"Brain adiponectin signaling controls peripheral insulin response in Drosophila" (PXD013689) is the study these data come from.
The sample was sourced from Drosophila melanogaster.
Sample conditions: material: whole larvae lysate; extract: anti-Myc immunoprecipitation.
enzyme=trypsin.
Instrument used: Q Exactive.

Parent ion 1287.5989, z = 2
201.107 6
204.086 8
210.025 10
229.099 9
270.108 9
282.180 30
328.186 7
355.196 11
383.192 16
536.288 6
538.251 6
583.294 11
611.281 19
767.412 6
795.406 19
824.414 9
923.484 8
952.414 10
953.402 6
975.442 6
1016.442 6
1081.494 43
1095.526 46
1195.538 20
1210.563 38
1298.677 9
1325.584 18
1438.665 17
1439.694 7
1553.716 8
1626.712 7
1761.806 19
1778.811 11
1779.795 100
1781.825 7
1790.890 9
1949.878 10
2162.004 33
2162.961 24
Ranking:
* ALPMPDGLPEDIDN[Deamidated]GDVSAKDEFK	almost certain, 99%
PTMs: deamidation on N14
Molecular formula: C111H172N26O42S
Calculated monoisotopic mass: 2573.1843 Da
Precursor error: -0.4 ppm
Share of listed intensity explained: 77%
Bonds covered: 13 of 23
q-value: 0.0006
Neutral mass: 2573.183 Da
Order not fixed by the main ion series: A1-L2, P5-D6, G7-L8, P9-E10, G15-D16, S18-K20, D21-K24
Peaks accounted for:
538.251 → y4
824.414 → y7
923.484 → y8
1095.526 → y10
1210.563 → y11
1325.584 → y12
1438.665 → y13
1553.716 → y14
1779.795 → y16
1949.878 → y18
975.442 → y18(2+)
2162.004 → y20
1081.494 → y20(2+)
1195.538 → y22(2+)
282.180 → b3
795.406 → b8
1761.806 → y16-H2O
767.412 → a8
201.107 → internal PM-CO
229.099 → internal PM
270.108 → internal PDG
383.192 → internal PDGL
611.281 → internal PMPDGL